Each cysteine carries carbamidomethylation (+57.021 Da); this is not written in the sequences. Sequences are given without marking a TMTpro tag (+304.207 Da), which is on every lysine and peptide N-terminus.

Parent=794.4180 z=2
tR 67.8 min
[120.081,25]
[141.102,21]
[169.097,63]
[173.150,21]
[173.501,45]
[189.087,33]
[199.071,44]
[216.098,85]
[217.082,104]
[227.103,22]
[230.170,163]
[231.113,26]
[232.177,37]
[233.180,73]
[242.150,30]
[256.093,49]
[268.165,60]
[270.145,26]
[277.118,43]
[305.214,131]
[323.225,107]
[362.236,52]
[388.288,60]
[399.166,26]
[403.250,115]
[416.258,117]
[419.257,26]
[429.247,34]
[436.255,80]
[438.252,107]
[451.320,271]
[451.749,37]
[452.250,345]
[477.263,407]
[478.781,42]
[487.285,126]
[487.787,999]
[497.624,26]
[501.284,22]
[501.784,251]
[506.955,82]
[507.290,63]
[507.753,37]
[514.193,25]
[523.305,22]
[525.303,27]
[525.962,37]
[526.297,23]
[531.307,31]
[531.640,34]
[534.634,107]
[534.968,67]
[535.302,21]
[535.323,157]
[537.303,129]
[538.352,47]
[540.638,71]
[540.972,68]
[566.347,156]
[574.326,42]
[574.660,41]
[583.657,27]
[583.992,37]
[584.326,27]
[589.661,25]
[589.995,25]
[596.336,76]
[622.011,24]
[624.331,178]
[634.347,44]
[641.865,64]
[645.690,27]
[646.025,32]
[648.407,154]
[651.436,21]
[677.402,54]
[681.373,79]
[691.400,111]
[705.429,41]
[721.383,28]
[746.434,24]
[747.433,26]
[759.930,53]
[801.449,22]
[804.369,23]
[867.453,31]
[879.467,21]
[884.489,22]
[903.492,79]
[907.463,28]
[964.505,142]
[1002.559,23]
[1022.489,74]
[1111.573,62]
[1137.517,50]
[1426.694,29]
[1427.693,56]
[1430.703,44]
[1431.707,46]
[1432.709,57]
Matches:
1) GDFPWDDK: 99%
Modified residues: only the fixed ones | Elemental formula: C61[13C]14H108N12[15N]4O21 | Monoisotopic mass: 1586.8226 Da | Mass error: -0.7 ppm | Matched intensity: 24% | Protein: AFG3 like matrix AAA peptidase subunit 2 (Afg3l2, F1LN92) | Measured neutral mass: 1586.821 Da
What each peak is: 451.32 [y1]; 566.35 [y2]; 681.37 [y3]; 867.45 [y4]; 964.51 [y5]; 1111.57 [y6]; 362.24 [b1]; 477.26 [b2]; 624.33 [b3]; 721.38 [b4]; 907.46 [b5]; 1022.49 [b6]; 1137.52 [b7]; 596.34 [a3]; 879.47 [a5]; 399.17 [internal-PWD]; 514.19 [internal-PWDD]; 120.08 [imm. F]; 305.21 [cleaved tag]

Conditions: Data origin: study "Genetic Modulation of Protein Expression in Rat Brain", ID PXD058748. The specimen is from Rattus norvegicus. Experimental condition: material: whole brain. The digesting enzyme was trypsin. Instrument and fragmentation method: Orbitrap Fusion, HCD.